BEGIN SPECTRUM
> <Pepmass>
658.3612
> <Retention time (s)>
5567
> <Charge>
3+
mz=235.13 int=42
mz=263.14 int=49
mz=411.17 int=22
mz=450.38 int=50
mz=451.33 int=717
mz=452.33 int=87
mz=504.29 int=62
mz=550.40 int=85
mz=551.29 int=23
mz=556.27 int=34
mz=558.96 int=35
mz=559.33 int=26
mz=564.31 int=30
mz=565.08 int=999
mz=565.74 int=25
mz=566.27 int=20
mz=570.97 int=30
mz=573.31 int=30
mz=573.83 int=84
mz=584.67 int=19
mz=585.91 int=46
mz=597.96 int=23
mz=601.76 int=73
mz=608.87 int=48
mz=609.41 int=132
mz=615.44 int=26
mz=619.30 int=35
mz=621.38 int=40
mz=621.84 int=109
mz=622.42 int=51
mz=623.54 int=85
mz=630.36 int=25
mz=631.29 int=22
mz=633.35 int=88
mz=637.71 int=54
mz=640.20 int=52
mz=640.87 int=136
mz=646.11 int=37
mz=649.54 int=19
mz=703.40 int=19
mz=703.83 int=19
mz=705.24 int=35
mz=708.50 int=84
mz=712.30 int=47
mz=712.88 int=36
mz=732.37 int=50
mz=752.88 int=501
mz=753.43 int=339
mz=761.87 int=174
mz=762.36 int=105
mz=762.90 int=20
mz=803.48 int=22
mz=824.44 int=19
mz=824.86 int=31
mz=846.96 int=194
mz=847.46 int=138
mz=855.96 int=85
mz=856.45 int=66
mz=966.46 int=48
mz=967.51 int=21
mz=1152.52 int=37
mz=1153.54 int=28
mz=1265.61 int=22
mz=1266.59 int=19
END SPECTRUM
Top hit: VYPGTDVAYWIGTVK[TMTpro], 99%
Modified residues: a TMTpro tag on K15; Molecular formula: C88[13C]7H142N18[15N]2O25; Calculated monoisotopic mass: 1972.0631 Da; Bonds covered: 8 of 14; Species: Streptomyces formicae; Measured neutral mass: 1972.062 Da; Order taken from the database: V1-Y2, P3-V7, G12-T13
Annotated peaks: y1 = 451.33, b14-18^2+ = 752.88, y13-18^2+ = 846.96, b14^2+ = 761.87, y8^2+ = 621.84, b6 or b11^2+ = 633.35, y1 M+1 = 452.33, y2 = 550.40, y13^2+ = 855.96, y4 = 708.50, y6^2+ = 504.29, b7 = 732.37, b2 = 263.14, b9 = 966.46, b13^2+ = 712.30, y7^2+ = 585.91, a2 = 235.13, b10 = 1152.52, b10 M+1 = 1153.54, y2 M+1 = 551.29, b11 = 1265.61, b9 M+1 = 967.51, b11 M+1 = 1266.59

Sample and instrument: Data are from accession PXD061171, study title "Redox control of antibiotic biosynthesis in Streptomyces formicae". Organism: Streptomyces formicae. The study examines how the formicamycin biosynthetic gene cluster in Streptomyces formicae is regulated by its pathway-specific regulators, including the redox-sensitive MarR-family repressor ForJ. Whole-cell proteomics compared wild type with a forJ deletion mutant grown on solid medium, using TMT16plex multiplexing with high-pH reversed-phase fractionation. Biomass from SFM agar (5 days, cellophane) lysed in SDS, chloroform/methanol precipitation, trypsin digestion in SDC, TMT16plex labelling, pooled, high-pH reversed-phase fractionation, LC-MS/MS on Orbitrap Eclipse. Sample conditions: material: whole-cell biomass; medium: SFM agar; time: 5 days growth. The digest was prepared with trypsin. Tandem mass spectra were obtained on Orbitrap Eclipse by means of CID fragmentation. MS2 resolution: low (0.5 m/z tolerance).